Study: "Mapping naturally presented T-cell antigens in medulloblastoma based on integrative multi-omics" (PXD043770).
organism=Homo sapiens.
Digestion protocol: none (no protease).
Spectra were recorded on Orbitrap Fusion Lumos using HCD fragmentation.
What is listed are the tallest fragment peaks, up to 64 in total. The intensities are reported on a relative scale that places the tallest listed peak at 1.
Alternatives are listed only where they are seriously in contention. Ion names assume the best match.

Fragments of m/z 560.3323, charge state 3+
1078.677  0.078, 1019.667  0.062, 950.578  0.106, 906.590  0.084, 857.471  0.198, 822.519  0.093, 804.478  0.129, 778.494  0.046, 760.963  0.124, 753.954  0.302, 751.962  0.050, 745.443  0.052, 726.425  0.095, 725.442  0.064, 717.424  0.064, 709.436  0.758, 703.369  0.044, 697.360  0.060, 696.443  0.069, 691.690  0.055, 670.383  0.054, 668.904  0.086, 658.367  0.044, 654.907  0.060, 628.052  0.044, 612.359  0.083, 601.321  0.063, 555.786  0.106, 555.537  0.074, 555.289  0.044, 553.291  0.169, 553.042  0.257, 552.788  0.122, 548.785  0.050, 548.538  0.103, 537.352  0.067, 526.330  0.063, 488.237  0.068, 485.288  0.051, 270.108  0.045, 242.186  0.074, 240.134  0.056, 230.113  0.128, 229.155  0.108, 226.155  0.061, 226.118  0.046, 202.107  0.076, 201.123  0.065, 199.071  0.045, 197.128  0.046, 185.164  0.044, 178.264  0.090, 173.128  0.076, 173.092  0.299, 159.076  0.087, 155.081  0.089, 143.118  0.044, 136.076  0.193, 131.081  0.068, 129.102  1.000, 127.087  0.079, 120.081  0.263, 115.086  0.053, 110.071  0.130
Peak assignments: y2 +PG at 173.092, y3 +G at 230.113, y7 at 709.436, y8 +I at 822.519, y9 +Q at 950.578, y10 +K at 1078.677, y13^2 +SLI at 696.443, y14^2 +E at 760.963, y15^2 +S at 804.478, b2 +AS at 159.076, b5 +ESL at 488.237, b6 +I at 601.321, b8 +KQ at 857.471, b11^2 +IPR at 612.359, b12^2 +I at 668.904, b13^2 +L at 725.442, b14^2 +G at 753.954, y2-H2O at 155.081, y14-H2O^2 at 751.962, b3-H2O at 270.108, b14-NH3^2 at 745.443, a2 at 131.081, int PRILG at 537.352
Peptide call: ASESLIKQIPRILGPG
Conf.: very strong
Not ruled out: none found
PTMs: none
Calculated mass: 1677.9778 Da
Share of listed intensity explained: 42%
Backbone bonds with an ion: 12 of 15
From protein: Large ribosomal subunit protein uL1 (RPL10A, P62906)
Residues: 112-127
Protein's organism: Homo sapiens
Neutral mass: 1677.975 Da